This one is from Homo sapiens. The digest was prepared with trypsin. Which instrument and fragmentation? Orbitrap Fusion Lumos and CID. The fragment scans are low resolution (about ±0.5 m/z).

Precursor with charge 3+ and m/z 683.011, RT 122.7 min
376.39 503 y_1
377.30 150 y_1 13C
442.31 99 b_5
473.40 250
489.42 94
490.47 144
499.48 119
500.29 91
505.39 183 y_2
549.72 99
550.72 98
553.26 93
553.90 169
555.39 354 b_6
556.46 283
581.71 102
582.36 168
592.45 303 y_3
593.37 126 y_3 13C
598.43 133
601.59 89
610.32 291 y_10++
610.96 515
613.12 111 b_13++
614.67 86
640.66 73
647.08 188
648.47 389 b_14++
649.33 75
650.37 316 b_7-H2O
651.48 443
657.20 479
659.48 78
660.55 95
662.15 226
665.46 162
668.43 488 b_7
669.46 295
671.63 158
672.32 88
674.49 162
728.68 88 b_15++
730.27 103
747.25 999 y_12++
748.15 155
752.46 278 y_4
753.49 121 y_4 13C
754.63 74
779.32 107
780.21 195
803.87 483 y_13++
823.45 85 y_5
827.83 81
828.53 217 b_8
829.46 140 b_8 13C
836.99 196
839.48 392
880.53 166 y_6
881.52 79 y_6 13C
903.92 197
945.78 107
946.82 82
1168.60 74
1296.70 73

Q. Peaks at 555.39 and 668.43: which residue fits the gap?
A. Measured gap 113.04 versus residue mass 113.08: a match to leucine or isoleucine (L/I).

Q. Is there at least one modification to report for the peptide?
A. Yes, report carbamidomethylation on C8, carbamidomethylation on C15 and a TMT 6/10/11-plex tag on K18.

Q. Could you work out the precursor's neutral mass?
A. It comes to 2046.011 Da, via (m/z − 1.00728) × 3.

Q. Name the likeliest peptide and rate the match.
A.
* GALEALLC(cam)GGPQGAC(cam)SEK(tmt) [99%]

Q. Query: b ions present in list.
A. b5, b6, b7, b8, b13, b14 and b15.